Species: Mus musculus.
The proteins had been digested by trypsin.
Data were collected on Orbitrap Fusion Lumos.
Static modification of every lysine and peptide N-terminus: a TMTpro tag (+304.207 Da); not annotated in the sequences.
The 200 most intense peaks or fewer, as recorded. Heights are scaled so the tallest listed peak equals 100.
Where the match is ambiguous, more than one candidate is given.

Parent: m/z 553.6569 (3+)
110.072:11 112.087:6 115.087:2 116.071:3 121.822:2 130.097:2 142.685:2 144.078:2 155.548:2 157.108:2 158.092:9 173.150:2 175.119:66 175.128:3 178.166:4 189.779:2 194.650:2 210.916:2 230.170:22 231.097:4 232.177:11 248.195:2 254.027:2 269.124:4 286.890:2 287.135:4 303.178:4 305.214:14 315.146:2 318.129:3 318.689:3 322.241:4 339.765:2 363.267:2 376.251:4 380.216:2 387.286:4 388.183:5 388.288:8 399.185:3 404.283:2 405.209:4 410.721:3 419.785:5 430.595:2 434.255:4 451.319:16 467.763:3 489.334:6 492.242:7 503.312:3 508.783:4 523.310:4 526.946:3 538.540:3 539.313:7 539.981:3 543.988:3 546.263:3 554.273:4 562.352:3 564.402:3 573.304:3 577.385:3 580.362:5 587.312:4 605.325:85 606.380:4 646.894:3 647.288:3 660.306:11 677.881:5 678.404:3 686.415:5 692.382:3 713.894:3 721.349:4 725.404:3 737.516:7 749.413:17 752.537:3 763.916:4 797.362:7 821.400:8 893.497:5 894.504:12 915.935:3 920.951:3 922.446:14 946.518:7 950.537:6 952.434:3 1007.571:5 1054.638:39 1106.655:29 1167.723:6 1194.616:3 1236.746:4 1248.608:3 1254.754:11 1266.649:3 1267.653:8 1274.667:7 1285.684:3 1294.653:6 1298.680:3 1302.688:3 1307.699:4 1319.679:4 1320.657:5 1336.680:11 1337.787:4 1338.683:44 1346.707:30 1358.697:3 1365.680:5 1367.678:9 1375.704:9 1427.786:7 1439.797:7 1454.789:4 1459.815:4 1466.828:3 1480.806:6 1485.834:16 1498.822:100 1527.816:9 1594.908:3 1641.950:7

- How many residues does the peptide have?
  Residues: 9.

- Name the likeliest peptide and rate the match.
  1) KTTDISTER - 0.99

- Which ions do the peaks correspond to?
  112.087 R-NH3 immonium, 157.108 y1-H2O, 158.092 y1-NH3, 175.119 y1, 287.135 y2-NH3, 305.214 intact tag, 318.129 TTD internal, 388.183 y3-NH3, 405.209 y3, 419.785 b2^2, 492.242 y4, 587.312 y5-H2O, 605.325 y5, 678.404 b7^2, 737.516 b1, 821.400 y7, 922.446 y8, 1054.638 b4, 1167.723 b5, 1236.746 b6-H2O, 1254.754 b6, 1337.787 b7-H2O, 1466.828 b8-H2O

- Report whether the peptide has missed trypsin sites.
  1 missed: after K1.

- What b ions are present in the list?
  b1, b2, b4, b5, b6 and b7.